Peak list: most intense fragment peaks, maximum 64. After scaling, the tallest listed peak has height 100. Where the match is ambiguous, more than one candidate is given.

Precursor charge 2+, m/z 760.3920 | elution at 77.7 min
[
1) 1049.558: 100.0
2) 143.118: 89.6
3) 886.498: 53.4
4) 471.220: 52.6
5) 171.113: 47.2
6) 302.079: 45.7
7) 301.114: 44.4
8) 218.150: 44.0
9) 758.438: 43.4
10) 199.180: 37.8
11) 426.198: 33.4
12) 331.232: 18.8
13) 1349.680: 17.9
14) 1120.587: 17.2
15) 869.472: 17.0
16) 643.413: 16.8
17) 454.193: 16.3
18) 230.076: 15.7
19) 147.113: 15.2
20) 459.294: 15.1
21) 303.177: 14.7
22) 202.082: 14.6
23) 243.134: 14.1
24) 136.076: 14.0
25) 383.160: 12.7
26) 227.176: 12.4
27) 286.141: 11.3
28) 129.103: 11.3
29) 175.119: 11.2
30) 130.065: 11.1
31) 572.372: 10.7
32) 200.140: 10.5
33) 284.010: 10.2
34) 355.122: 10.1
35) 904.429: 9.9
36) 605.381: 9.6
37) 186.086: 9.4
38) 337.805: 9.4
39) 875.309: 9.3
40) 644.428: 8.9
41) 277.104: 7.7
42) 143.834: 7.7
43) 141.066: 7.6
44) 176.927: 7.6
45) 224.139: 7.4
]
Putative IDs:
* AVDNAYQDALQIAK, probability 99%
Explained intensity: 72% | Bonds covered: 12 of 13 | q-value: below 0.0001 | Species: Liquorilactobacillus hordei | Measured neutral mass: 1518.769 Da | Order not shown by the fragments: A1-V2
Annotated peaks:
| m/z | ion |
|---|---|
| 1049.558 | y9 |
| 143.118 | a2 |
| 886.498 | y8 |
| 471.220 | b5 |
| 171.113 | b2 |
| 301.114 | int(DNA) |
| 218.150 | y2 |
| 758.438 | y7 |
| 331.232 | y3 |
| 1349.680 | y12 |
| 1120.587 | y10 |
| 869.472 | y8-NH3 |
| 643.413 | y6 |
| 454.193 | b5-NH3 |
| 230.076 | int(DN) |
| 147.113 | y1 |
| 459.294 | y4 |
| 202.082 | int(DN-CO) |
| 136.076 | immonium Y |
| 383.160 | b4-NH3 |
| 286.141 | b3 |
| 129.103 | y1-H2O |
| 572.372 | y5 |
| 200.140 | y2-H2O |
| 186.086 | int(NA) |

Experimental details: Label-free proteomics of water kefir lactic acid bacteria (Lactobacillus nagelii and Lactobacillus hordei) grown alone or in co-culture with Saccharomyces cerevisiae, to predict metabolic exchange between bacteria and yeast. Cultures were grown in water kefir medium for 10 h in triplicate; this dataset holds a single-culture L. hordei run. Sample conditions: organism: Liquorilactobacillus hordei; strain: TMW 1.1822; material: whole culture cells; treatment: none (single culture); time: 10 hour; medium: water kefir medium. The digestion used trypsin. For these measurements the instrument was Q Exactive HF and fragmentation was done by HCD.